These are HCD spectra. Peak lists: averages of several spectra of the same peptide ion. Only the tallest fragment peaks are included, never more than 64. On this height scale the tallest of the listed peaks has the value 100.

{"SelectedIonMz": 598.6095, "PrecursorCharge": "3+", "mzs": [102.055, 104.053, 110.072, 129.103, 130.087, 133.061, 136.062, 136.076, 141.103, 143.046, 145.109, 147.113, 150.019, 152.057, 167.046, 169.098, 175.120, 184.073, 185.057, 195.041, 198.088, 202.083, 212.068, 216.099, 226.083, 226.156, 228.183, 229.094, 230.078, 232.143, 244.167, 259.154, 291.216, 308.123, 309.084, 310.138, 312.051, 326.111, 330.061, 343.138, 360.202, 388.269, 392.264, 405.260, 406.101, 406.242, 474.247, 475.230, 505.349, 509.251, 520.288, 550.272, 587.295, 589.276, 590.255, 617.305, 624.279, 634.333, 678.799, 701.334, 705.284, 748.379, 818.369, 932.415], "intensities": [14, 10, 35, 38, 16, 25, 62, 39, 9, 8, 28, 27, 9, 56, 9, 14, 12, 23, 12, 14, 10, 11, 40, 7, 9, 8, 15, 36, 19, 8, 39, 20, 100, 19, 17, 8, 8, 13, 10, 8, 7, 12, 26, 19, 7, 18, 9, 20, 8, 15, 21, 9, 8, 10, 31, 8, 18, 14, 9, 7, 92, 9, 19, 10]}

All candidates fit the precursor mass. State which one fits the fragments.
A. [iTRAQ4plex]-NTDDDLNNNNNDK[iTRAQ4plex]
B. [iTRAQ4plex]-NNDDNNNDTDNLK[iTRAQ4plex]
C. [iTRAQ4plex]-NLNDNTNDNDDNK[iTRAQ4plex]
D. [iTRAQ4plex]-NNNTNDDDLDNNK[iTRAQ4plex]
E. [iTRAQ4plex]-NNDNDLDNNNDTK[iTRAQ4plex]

Result: A, [iTRAQ4plex]-NTDDDLNNNNNDK[iTRAQ4plex].

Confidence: 0.99
Explained peaks:
291.216	y1
705.284	b5
590.255	b4
145.109	intact tag
520.288	y3
475.230	b3
259.154	b1
818.369	b6
406.242	y2
634.333	y4
932.415	b7
748.379	y5
343.138	internal NNN
617.305	y4-NH3
360.202	b2